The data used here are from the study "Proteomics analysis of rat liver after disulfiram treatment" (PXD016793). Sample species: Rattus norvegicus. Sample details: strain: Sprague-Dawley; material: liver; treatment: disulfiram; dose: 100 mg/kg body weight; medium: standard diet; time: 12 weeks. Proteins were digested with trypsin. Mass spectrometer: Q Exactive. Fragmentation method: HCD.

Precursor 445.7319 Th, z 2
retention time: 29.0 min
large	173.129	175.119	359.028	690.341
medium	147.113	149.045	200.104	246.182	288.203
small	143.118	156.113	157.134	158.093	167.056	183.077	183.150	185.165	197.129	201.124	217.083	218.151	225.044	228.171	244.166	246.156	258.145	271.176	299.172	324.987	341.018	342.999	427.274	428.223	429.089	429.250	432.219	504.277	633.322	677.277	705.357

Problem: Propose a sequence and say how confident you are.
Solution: TVGETVER (95%)

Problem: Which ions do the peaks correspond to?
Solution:
158.093,y1-NH3
173.129,a2
175.119,y1
201.124,b2
258.145,b3
504.277,y4
633.322,y5
690.341,y6